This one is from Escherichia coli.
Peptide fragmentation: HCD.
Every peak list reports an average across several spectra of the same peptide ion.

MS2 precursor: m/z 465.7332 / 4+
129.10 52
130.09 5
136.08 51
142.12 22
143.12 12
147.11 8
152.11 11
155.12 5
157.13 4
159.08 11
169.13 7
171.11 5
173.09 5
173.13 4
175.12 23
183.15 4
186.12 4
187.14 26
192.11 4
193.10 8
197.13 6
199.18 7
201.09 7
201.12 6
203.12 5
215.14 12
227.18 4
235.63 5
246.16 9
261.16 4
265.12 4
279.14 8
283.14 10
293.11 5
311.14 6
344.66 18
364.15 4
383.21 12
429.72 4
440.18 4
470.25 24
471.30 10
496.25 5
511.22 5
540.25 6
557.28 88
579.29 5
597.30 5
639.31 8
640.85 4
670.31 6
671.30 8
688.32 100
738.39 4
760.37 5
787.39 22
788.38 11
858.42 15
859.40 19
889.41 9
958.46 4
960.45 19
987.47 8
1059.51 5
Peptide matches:
1. LTGYKFYEAVMSSHAR [99%]
Calculated mass: 1858.9036 Da | Intensity explained: 67% | Backbone bonds with an ion: 10 of 15 | Species: Escherichia coli | Residues the ladder does not order: L1-T2, G3-Y7
Fragment assignments: 175.12 [y1], 246.16 [y2], 383.21 [y3], 192.11 [y3(2+)], 470.25 [y4], 235.63 [y4(2+)], 557.28 [y5], 279.14 [y5(2+)], 688.32 [y6], 344.66 [y6(2+)], 787.39 [y7], 858.42 [y8], 429.72 [y8(2+)], 987.47 [y9], 215.14 [b2], 540.25 [y5-NH3], 670.31 [y6-H2O], 671.30 [y6-NH3], 197.13 [b2-H2O], 187.14 [a2], 143.12 [AV-CO internal], 159.08 [TG internal], 171.11 [AV internal], 173.09 [EA-CO internal], 201.09 [EA internal], 265.12 [YE-CO internal], 283.14 [FY-CO internal], 293.11 [YE internal], 311.14 [FY internal], 364.15 [YEA internal], 440.18 [FYE internal], 496.25 [GYKF internal], 511.22 [FYEA internal], 136.08 [immonium Y]